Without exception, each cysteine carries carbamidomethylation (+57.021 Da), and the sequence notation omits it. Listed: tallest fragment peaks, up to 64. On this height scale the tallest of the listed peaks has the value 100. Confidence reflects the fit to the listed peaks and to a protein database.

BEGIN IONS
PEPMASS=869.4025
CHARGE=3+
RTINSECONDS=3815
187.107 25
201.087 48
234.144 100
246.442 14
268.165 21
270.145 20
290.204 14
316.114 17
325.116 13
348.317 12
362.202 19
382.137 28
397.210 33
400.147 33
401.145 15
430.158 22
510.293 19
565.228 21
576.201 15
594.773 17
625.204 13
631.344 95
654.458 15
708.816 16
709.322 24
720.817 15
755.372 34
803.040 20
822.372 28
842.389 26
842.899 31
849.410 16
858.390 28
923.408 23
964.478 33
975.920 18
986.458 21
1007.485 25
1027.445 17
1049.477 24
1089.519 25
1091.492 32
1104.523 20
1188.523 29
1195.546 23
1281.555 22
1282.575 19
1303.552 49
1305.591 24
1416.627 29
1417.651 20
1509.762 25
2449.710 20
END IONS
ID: AEDNYKTTPAVLDSDGSYFLYSK plus a sodium ion in place of a proton (+21.982 Da), site not determined
Confidence: probable, 90%
What each peak is: 201.087 [b2]; 234.144 [y2]; 268.165 [PAV internal]; 270.145 [TPA internal]; 316.114 [b3]; 397.210 [y3]; 430.158 [b4]; 510.293 [y4]; 576.201 [b5-17]; 594.773 [y10(2+)]; 708.816 [y12(2+)]; 709.322 [y12(2+) 13C]; 822.372 [b7]; 842.389 [y15(2+)]; 923.408 [b8]; 964.478 [y8]; 1007.485 [y18(2+)]; 1091.492 [b10]; 1188.523 [y10]; 1303.552 [y11]; 1416.627 [y12]

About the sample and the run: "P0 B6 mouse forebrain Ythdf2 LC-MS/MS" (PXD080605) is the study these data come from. The sample: organism: Mus musculus; strain: C57BL/6; material: forebrain; time: postnatal day 0; genotype: wild type; treatment: IgG control pull-down; extract: co-immunoprecipitation, in-gel digest. The peptides come from proteins digested with trypsin. Run on Q Exactive Plus, fragmented with HCD.